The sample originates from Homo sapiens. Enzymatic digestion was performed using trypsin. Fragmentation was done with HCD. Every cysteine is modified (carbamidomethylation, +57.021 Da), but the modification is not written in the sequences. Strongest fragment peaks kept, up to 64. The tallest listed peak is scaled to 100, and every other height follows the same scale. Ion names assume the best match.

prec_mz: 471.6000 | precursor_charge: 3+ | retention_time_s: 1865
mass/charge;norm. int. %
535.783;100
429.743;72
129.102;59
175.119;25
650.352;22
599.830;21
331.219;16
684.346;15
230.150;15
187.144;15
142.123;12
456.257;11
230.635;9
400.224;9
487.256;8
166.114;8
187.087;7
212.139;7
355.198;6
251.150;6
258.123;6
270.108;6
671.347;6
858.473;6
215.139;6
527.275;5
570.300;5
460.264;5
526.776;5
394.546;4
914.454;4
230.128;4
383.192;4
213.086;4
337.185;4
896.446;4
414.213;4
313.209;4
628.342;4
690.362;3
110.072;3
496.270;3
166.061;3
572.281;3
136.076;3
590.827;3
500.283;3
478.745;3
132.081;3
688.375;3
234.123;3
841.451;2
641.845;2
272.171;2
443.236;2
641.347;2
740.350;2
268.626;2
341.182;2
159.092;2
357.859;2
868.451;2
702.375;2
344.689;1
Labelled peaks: y1 (175.119), y2 (331.219), y2 2+ (166.114), y3 (460.264), y3 2+ (230.635), y5 (688.375), y5 2+ (344.689), y7 (858.473), y7 2+ (429.743), y8 2+ (487.256), y9 2+ (535.783), y10 2+ (599.830), y10 3+ (400.224), y11 2+ (650.352), b2 (215.139), y2-H2O (313.209), y3-NH3 (443.236), y4-NH3 (572.281), y5-NH3 (671.347), y7-NH3 (841.451), y8-NH3 2+ (478.745), y9-H2O 2+ (526.776), y9-NH3 2+ (527.275), y10-H2O 2+ (590.827), y11-H2O 2+ (641.347), y11-NH3 2+ (641.845), a2 (187.144), int(TK-H2O) (212.139), int(PD) (213.086), int(TK) (230.150), int(PDG) (270.108), int(KPD) (341.182), int(PDGI) (383.192)
Call: ITKPDGIVEERR - very high
Modifications: none
Elemental formula: C60H105N19O20
Protein: HCLS1-associated protein X-1 (HAX1, O00165)
Position in protein: 216-227
Precursor neutral mass: 1411.778 Da